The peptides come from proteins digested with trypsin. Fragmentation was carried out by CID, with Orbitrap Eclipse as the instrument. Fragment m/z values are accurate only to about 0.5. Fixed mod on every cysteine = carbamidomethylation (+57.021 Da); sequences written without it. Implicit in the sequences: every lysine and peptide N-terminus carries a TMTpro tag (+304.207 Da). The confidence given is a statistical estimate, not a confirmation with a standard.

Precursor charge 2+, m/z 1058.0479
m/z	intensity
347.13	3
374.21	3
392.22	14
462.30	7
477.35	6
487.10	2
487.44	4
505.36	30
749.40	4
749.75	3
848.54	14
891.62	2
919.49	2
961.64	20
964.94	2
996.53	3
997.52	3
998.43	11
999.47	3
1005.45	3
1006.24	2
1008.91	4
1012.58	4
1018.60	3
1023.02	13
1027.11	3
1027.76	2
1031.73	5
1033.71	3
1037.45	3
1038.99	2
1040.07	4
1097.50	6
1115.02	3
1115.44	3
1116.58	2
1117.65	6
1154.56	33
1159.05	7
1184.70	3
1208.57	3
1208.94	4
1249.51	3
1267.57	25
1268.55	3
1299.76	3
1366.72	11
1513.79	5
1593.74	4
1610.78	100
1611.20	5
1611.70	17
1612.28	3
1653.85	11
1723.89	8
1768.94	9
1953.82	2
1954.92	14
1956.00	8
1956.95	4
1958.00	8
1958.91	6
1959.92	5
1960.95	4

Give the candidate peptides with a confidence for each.
1) SIPFVIGVNCFDDATR: 99%

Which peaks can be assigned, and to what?
347.13 is y3, 392.22 is b1, 462.30 is y4, 477.35 is a2, 487.44 is b2-18, 505.36 is b2, 749.40 is b4, 848.54 is b5, 961.64 is b6, 998.43 is y8, 999.47 is y8 iso1, 1018.60 is b7, 1097.50 is y9, 1117.65 is b8, 1154.56 is y10, 1249.51 is y11-18, 1267.57 is y11, 1268.55 is y11 iso1, 1366.72 is y12, 1513.79 is y13, 1593.74 is y14-17, 1610.78 is y14, 1653.85 is b12, 1723.89 is y15, 1768.94 is b13

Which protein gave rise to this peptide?
Putative ATP/GTP-binding protein (KY5_1130c, A0A291Q3Q3), residues 133 to 148.

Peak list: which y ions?
y3, y4, y8, y9, y10, y11, y12, y13, y14 and y15.